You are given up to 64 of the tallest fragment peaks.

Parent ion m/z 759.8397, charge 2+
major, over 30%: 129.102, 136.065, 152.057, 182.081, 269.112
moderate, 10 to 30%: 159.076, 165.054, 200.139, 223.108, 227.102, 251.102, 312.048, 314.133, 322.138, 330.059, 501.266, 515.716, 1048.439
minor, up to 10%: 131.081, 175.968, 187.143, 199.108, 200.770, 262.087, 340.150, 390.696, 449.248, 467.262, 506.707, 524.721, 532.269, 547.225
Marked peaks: [(269.112, "y2"), (182.081, "y1"), (1048.439, "b10-H2O"), (200.139, "b2"), (159.076, "internal AS"), (227.102, "internal PE"), (322.138, "y3-H2O"), (314.133, "internal PES"), (251.102, "y2-H2O"), (547.225, "b5-H2O"), (467.262, "b5-H3PO4"), (524.721, "b10-H2O++"), (199.108, "internal PT"), (340.150, "y3"), (390.696, "b8-H3PO4++"), (131.081, "internal AS-CO")]
Rank 1: AKS(+79.97)PTPESSTIASY - weak; or AKSPT(+79.97)PESSTIASY - very weak
The site of the modification is ambiguous.

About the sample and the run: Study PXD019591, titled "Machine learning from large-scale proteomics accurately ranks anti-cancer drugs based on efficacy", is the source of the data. Sample: Homo sapiens. Conditions of this sample: material: cancer cell line. enzyme=trypsin. Instrument | Q Exactive Plus.